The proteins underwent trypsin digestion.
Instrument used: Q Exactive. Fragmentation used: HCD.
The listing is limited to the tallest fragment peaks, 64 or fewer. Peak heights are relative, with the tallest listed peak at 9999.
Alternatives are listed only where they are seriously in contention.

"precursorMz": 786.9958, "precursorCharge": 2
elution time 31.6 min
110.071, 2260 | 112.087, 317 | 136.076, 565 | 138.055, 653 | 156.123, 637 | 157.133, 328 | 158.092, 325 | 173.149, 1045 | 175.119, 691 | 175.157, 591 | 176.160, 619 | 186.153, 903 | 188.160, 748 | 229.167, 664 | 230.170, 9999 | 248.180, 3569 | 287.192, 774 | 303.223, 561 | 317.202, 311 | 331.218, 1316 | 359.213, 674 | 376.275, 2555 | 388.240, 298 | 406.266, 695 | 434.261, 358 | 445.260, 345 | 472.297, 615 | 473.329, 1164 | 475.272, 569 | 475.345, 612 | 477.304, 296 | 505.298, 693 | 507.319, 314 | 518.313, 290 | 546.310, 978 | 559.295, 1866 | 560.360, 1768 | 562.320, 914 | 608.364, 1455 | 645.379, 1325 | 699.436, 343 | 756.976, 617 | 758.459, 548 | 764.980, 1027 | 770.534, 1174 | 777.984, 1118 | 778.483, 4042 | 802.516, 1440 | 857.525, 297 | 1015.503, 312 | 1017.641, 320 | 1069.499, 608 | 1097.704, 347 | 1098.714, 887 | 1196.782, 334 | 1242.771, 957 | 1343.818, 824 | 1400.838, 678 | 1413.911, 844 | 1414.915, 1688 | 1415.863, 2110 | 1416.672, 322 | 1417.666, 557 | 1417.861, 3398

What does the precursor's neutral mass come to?
1571.977 Da = 2 × (m/z − 1.00728).

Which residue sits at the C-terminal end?
It is lysine (K).

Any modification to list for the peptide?
Yes. Present: a TMT 6/10/11-plex tag on the N-terminus and a TMT 6/10/11-plex tag on K11.

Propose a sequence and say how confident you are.
1. [+229.1629]-TGSAVIVRPSK[+229.1629] (very strong, 99%)

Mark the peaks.
112.09 → imm R-NH3
230.17 → intact tag
303.22 → a1
331.22 → b1
376.28 → y1
388.24 → b2
475.27 → b3
507.32 → b8++
518.31 → a4
546.31 → b4
560.36 → y3
645.38 → b5
699.44 → y4-NH3
758.46 → b6
777.98 → precursor-H2O++
778.48 → precursor-NH3++
857.53 → b7
1098.71 → y8
1242.77 → y10

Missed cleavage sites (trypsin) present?
It has none.

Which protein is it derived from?
NCC receptor 1 like protein (NCCRP 1 like, Q8AYM2), residues 220 to 230 (shared; other genes: 1).

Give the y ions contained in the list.
y1, y3, y8 and y10.

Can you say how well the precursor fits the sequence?
Taking 786.9955 as the calculated m/z, the error equals +0.4 ppm.